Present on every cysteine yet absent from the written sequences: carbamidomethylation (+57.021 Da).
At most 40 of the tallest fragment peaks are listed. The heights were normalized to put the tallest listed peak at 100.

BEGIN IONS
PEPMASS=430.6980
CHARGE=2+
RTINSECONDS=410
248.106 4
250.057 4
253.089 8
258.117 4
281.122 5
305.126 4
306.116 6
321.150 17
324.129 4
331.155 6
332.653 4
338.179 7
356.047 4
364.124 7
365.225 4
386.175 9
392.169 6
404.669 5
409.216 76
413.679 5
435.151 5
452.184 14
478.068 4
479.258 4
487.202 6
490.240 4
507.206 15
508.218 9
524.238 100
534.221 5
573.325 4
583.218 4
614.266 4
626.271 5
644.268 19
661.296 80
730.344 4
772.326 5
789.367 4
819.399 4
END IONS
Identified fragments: y(2) at 338.18, y(3) at 409.22, y(4) at 524.24, y(5) at 661.30, y(5)++ at 331.16, y(6) at 789.37, b(4) at 452.18, y(2)-NH3 at 321.15, y(4)-NH3 at 507.21, y(5)-NH3 at 644.27, y(6)-NH3 at 772.33, y(6)-H2O++ at 386.18, b(4)-NH3 at 435.15, HD internal at 253.09, HDA internal at 324.13
Peptide: AQHDAYR [firm]
Modifications: none | Formula: C36H53N13O12 | Monoisotopic mass: 859.3937 Da | Precursor mass error: -14.2 ppm | Matched intensity: 76% | Neutral mass: 859.381 Da | Order not shown by the fragments: Y6-R7

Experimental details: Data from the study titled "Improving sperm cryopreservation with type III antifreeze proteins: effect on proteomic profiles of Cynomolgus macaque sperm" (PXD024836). The sample: organism: Macaca fascicularis; material: sperm. The peptides result from digestion with trypsin. Data acquired on timsTOF Pro.